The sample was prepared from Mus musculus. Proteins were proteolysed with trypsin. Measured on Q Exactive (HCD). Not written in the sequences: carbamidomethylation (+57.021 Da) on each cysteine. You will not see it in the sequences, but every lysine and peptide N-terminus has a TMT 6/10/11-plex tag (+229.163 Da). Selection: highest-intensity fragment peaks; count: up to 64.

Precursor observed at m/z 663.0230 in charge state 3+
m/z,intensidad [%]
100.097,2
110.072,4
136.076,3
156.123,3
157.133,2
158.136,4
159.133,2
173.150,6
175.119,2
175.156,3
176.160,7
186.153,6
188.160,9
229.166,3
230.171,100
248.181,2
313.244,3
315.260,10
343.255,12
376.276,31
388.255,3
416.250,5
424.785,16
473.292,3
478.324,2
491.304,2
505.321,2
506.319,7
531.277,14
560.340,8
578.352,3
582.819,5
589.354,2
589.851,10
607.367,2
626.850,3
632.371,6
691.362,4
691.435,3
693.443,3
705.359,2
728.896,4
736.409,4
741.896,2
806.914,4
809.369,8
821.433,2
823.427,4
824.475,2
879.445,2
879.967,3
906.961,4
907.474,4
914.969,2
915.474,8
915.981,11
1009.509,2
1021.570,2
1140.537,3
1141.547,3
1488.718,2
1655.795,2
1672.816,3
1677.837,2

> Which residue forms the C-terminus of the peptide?
Residue: lysine (K).

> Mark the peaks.
376.276: y1; 578.352: y2; 821.433: y4; 589.851: y5++; 728.896: y7++; 416.250: b1; 531.277: b2; 809.369: b4; 705.359: b7++; 560.340: y2-H2O; 388.255: a1; 136.076: Y immonium; 230.171: tag ion

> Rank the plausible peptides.
WDYDKNEW[Oxidation]K - 0.90

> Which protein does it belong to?
Cytochrome c oxidase subunit 4 isoform 1, mitochondrial (Cox4i1, P19783), residues 160 to 168.

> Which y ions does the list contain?
y1, y2, y4, y5 and y7.

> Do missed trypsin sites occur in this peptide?
n = 1; after K5.